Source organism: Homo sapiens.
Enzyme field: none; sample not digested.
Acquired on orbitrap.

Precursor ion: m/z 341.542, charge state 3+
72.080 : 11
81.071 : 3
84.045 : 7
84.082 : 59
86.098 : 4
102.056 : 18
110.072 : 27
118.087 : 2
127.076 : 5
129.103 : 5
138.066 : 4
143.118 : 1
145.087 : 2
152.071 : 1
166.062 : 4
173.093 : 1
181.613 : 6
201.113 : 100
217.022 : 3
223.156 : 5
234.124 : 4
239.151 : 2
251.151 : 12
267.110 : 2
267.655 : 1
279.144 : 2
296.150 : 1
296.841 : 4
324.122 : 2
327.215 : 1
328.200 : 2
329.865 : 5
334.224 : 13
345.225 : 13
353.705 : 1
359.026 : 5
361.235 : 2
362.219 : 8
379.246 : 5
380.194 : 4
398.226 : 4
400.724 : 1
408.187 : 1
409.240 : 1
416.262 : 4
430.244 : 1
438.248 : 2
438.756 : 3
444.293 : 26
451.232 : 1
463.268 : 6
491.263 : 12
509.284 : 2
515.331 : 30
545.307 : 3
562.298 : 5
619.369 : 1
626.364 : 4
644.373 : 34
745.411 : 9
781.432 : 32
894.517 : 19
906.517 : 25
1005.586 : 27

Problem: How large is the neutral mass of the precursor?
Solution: Using (m/z − 1.00728) × 3, the mass is 1021.604 Da.

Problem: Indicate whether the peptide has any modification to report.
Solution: No modifications to list.

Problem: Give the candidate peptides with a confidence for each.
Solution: KLHEAVRAV [confident]

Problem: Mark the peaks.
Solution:
mz,ion
72.080,imm V
84.045,imm E-H2O
84.082,imm K-NH3
86.098,imm L/I
102.056,imm E
110.072,imm H
118.087,y1
181.613,b3-NH3^2
223.156,int(LH-CO)
251.151,int(LH)
267.110,int(HE)
327.215,y3-H2O
328.200,y3-NH3
345.225,y3
361.235,b3-H2O
362.219,b3-NH3
379.246,b3
380.194,int(LHE)
409.240,b7-NH3^2
438.756,y8-H2O^2
444.293,y4
451.232,int(LHEA)
491.263,b4-NH3
515.331,y5
562.298,b5-NH3
626.364,y6-H2O
644.373,y6
781.432,y7
894.517,y8

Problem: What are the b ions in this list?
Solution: b3.

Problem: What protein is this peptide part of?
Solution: Cullin-4A (CUL4A, Q13619), residues 65 to 73.

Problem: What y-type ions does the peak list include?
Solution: y1, y3, y4, y5, y6, y7 and y8.